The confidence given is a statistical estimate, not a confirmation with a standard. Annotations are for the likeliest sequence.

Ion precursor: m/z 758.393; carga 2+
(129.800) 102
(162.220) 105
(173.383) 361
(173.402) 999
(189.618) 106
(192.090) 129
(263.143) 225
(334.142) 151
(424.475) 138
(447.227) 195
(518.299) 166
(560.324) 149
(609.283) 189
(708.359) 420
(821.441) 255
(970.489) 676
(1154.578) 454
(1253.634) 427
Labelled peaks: y2 = 263.143 | b3 = 334.142 | b4 = 447.227 | y9 = 970.489 | b11 = 1154.578 | b12 = 1253.634
Possible peptides: {"FGEIVPPEDVAVIM": 0.90}
Formula: C70H110N14O21S | Calculated monoisotopic mass: 1514.7691 Da | Bonds covered: 5 of 13 | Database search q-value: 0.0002 | Measured neutral mass: 1514.771 Da

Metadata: Source organism: Ferrimicrobium acidiphilum DSM 19497. The sample: run type: fraction series; strain: DSM 19497; material: cells; fraction: basic reverse phase fraction 09. Enzymatic digestion was performed using trypsin. Mass spectrometer: Orbitrap Fusion. Fragmentation method: HCD.